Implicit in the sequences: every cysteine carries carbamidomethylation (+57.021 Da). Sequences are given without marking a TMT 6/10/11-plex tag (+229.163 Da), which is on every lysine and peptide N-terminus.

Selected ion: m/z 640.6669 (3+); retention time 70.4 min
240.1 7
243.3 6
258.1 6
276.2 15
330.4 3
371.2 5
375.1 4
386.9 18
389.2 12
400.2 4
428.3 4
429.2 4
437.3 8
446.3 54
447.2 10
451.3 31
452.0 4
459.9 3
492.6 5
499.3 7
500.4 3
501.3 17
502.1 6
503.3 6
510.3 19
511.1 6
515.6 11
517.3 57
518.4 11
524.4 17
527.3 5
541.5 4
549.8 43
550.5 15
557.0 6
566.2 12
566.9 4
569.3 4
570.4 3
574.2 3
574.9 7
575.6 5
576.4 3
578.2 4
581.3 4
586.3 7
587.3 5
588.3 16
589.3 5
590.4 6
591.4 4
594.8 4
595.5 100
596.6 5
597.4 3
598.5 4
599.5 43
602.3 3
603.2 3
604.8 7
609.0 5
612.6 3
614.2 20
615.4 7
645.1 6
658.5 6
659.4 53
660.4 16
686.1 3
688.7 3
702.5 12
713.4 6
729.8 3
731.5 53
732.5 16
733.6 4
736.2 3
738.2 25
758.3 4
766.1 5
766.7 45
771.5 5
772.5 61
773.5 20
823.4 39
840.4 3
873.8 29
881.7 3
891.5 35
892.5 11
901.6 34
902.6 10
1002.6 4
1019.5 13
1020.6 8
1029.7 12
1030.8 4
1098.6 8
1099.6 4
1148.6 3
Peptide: TWAALEQCVDAGLTR
Confidence: secure
Other contenders: none
Formula: C80[13C]4H135N22[15N]O26S
Calculated monoisotopic mass: 1918.9774 Da
Precursor error: +0.8 ppm
Explained intensity: 67%
Bonds covered: 10 of 14
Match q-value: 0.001
Protein match: NADP-dependent oxidoreductase domain-containing protein (PCAL00307_LOCUS21542, A0A7S4A7C7)
Position in protein: 147-161
Organism: Pelagomonas calceolata
Order not shown by the fragments: T1-A3, V9-A11
Identified fragments:
mz,ion
276.2,y2
386.9,b5++
389.2,y3
428.3,y4-H2O
446.3,y4
447.2,y4 isotope
451.3,b6++
501.3,y9-H2O++
510.3,y9++
515.6,b7++
517.3,y5 or b2
574.9,y10++
588.3,b3
589.3,b3 isotope
595.5,b8++
659.4,b4
660.4,b4 isotope
702.5,y13++ or b10++
731.5,y7
732.5,y7 isotope
738.2,b11++
766.7,b12++
772.5,b5
773.5,b5 isotope
823.4,b13++
873.8,b14++
891.5,y8
892.5,y8 isotope
901.6,b6
902.6,b6 isotope
1019.5,y9
1020.6,y9 isotope
1029.7,b7
1030.8,b7 isotope
1148.6,y10

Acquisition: Sample organism: Pelagomonas calceolata. Recorded for this sample: strain: CCMP1756; material: cells; medium: Aquil synthetic seawater; mixed conditions: iron replete, deplete and resupply at high and low light, day and night, plus pooled reference; fraction: 10. The enzyme used for digestion was trypsin. Acquisition: CID on LTQ Orbitrap Velos. Fragments were measured at unit resolution, so match them within 0.5 m/z.